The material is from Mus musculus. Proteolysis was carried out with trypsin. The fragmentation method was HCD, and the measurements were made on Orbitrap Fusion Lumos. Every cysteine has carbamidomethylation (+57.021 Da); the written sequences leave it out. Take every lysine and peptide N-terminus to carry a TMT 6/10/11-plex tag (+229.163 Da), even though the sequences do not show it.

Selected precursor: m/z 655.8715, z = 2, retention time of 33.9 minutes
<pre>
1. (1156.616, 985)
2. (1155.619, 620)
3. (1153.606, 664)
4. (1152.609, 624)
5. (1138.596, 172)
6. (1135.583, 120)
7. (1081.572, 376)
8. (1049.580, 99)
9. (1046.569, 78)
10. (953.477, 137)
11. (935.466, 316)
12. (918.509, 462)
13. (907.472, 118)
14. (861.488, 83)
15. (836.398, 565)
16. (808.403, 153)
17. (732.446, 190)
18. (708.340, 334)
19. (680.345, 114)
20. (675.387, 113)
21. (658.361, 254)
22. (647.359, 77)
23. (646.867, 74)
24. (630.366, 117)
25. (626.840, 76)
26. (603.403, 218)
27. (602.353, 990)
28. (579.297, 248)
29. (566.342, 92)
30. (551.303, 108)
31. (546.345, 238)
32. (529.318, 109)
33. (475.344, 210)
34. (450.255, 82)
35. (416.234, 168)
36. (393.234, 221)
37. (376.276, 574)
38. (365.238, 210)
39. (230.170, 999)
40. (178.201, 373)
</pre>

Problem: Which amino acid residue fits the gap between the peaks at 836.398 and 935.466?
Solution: Observed difference: 99.068. Matching residue: valine (V). Residue mass: 99.068.

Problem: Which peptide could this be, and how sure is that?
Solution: YGEEQVK (prob. 0.99)

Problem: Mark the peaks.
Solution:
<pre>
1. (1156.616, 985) ?
2. (1155.619, 620) ?
3. (1153.606, 664) ?
4. (1152.609, 624) ?
5. (1138.596, 172) ?
6. (1135.583, 120) ?
7. (1081.572, 376) ?
8. (1049.580, 99) ?
9. (1046.569, 78) ?
10. (953.477, 137) ?
11. (935.466, 316) b6
12. (918.509, 462) y6
13. (907.472, 118) a6
14. (861.488, 83) y5
15. (836.398, 565) b5
16. (808.403, 153) a5
17. (732.446, 190) y4
18. (708.340, 334) b4
19. (680.345, 114) a4
20. (675.387, 113) ?
21. (658.361, 254) ?
22. (647.359, 77) precursor-NH3²⁺
23. (646.867, 74) precursor-H2O²⁺
24. (630.366, 117) ?
25. (626.840, 76) ?
26. (603.403, 218) y3
27. (602.353, 990) ?
28. (579.297, 248) b3
29. (566.342, 92) ?
30. (551.303, 108) a3
31. (546.345, 238) ?
32. (529.318, 109) ?
33. (475.344, 210) y2
34. (450.255, 82) b2
35. (416.234, 168) ?
36. (393.234, 221) b1
37. (376.276, 574) y1
38. (365.238, 210) a1
39. (230.170, 999) whole tag
40. (178.201, 373) ?
</pre>